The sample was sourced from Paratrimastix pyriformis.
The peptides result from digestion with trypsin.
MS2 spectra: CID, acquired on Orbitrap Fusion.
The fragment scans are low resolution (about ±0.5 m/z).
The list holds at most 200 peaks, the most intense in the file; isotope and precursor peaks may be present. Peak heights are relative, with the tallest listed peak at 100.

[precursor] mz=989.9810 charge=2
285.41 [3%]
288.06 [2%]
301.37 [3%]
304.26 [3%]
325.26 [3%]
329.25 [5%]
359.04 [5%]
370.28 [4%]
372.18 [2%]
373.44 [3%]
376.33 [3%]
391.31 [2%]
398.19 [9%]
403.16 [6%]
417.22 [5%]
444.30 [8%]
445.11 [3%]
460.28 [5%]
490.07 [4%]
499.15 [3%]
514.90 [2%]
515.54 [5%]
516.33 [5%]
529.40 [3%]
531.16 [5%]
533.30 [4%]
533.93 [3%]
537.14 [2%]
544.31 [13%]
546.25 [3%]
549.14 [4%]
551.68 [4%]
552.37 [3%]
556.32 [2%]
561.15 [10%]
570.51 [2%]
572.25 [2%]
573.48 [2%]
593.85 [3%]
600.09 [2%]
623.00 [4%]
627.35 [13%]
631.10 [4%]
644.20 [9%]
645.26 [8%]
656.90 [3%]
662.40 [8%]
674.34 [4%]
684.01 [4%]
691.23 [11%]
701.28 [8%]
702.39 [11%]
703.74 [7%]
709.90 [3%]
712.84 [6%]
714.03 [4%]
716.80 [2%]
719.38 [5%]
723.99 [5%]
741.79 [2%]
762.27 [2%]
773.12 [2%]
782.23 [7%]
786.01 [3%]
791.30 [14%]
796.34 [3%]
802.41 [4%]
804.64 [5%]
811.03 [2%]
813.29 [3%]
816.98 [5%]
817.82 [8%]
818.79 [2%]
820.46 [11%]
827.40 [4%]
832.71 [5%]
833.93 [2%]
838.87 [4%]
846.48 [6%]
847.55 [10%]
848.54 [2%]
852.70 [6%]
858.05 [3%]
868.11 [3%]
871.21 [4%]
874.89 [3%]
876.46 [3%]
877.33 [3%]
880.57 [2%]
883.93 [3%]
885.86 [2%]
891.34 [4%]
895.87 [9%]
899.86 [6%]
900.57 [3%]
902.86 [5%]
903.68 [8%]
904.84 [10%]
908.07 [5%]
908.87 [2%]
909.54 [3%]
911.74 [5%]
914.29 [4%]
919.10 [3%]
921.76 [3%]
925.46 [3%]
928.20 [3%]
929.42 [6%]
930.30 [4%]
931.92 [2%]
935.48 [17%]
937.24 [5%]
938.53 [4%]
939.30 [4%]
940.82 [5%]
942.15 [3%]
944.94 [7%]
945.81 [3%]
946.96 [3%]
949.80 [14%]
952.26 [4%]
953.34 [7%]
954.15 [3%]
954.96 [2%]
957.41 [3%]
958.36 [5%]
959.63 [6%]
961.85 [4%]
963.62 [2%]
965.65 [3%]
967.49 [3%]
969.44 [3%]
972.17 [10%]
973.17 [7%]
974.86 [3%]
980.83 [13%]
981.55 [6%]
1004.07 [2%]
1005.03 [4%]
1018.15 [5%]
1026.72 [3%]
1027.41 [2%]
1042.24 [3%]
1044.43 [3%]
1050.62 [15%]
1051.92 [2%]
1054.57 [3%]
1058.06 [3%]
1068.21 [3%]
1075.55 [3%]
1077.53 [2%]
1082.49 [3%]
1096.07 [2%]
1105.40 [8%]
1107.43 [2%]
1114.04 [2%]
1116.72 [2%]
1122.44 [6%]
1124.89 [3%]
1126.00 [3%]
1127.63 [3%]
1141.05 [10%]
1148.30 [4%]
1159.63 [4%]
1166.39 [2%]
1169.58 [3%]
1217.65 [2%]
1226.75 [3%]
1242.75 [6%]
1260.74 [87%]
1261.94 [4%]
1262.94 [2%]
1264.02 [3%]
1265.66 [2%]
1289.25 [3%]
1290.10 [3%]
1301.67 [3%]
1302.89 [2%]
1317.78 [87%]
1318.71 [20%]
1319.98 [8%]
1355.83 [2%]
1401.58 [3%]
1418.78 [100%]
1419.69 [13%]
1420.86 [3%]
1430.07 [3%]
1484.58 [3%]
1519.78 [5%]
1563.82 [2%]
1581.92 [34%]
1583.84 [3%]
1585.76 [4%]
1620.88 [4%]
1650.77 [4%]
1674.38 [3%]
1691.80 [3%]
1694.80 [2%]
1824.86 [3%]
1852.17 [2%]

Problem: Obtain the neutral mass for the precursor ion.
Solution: 1977.947 Da, i.e. (m/z − 1.00728) × 2.

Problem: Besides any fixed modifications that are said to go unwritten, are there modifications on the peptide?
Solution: Yes, it is modified: carbamidomethylation on C13.

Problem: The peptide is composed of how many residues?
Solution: Length: 18 residues.

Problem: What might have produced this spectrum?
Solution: VANLYTGPLDDEC(cam)ATAIR
P(correct): 0.99

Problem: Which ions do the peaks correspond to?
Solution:
* 460.28 = y4
* 820.46 = y7
* 935.48 = y8
* 1050.62 = y9
* 1260.74 = y11
* 1317.78 = y12
* 1418.78 = y13
* 1581.92 = y14
* 791.30 = y14++
* 1694.80 = y15
* 904.84 = y16++
* 398.19 = b4
* 561.15 = b5
* 662.40 = b6
* 719.38 = b7
* 1159.63 = b11
* 1519.78 = b14
* 1620.88 = b15
* 1691.80 = b16
* 1563.82 = y14-H2O
* 544.31 = b5-NH3
* 644.20 = b6-H2O
* 702.39 = b7-NH3
* 691.23 = y6 or a7
* 701.28 = b7-H2O or y13-H2O++
* 980.83 = precursor-H2O++
* 1261.94 = y11 13C
* 1318.71 = y12 13C
* 1419.69 = y13 13C

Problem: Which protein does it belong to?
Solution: Elongation factor 2 (PAPYR_8680, A0ABQ8UCI6), residues 414 to 431; it is shared, with other genes numbering 1.

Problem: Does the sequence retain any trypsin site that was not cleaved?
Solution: No missed cleavages.

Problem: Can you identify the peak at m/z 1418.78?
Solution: The annotation at m/z 1418.78 is y13, which stands for the last 13 residues (TGPLDDECATAIR), charge 1+.